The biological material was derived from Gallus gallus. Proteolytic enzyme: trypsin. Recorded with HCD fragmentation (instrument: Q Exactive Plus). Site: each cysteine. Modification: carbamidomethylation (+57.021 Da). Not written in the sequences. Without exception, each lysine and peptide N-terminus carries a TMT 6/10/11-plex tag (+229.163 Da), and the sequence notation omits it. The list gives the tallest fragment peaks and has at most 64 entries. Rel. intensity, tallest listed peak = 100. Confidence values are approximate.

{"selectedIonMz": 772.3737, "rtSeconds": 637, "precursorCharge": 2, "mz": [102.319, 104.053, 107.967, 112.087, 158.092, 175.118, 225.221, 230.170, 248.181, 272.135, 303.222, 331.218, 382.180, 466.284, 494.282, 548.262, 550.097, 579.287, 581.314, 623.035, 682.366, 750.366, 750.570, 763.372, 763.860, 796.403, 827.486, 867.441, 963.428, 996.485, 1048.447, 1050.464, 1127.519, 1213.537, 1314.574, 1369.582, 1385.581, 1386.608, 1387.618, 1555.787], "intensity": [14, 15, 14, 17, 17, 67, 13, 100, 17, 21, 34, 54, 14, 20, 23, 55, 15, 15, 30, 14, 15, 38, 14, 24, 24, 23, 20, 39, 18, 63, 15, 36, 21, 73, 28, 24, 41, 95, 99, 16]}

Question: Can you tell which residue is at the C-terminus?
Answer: Arginine, i.e. R.

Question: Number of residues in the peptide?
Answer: Its length is 11 residues.

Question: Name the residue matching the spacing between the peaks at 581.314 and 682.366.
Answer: The gap amounts to 101.052; the matching residue is threonine (T) at residue mass 101.048.

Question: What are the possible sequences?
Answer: {"TYSTNAEMQNR": "99%"}

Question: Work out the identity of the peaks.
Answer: 104.053 [immonium M]; 112.087 [immonium R-NH3]; 158.092 [y1-NH3]; 175.118 [y1]; 230.170 [cleaved tag]; 272.135 [y2-NH3]; 303.222 [a1]; 331.218 [b1]; 466.284 [a2]; 494.282 [b2]; 548.262 [y4]; 581.314 [b3]; 682.366 [b4]; 763.372 [parent-H2O²⁺]; 763.860 [parent-NH3²⁺]; 796.403 [b5]; 867.441 [b6]; 963.428 [y8]; 996.485 [b7]; 1050.464 [y9]; 1127.519 [b8]; 1213.537 [y10]

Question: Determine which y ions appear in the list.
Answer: y1, y4, y8, y9 and y10.

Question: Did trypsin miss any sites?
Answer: There are none.